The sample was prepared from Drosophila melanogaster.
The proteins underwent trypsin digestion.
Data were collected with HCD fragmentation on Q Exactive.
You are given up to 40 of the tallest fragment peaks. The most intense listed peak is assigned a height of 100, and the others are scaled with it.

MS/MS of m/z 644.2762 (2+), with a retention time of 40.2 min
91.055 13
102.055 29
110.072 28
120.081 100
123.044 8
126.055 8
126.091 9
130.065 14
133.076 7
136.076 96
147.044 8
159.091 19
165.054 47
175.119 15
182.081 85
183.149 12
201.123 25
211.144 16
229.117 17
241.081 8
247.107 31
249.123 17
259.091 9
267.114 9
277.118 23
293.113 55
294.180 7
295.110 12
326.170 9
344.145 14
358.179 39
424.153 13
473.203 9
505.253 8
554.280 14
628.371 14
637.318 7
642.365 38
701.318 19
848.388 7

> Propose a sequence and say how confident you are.
1) VEDPLM[Oxidation]FEEY (0.99)

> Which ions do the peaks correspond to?
102.06	immonium E
120.08	immonium F
136.08	immonium Y
182.08	y1
183.15	internal PL-28
201.12	a2
211.14	internal PL
229.12	b2
241.08	internal EE-18
249.12	internal FE-28
259.09	internal EE
267.11	internal M[Oxidation]F-28
277.12	internal FE
293.11	y2-18
295.11	internal M[Oxidation]F
326.17	internal DPL
344.15	b3
358.18	internal PLM[Oxidation]
424.15	internal M[Oxidation]FE
473.20	internal DPLM[Oxidation]
554.28	b5
637.32	b6-64
701.32	b6
848.39	b7

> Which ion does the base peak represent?
The peak at m/z 120.081 is assigned to immonium F, which represents the immonium ion of phenylalanine.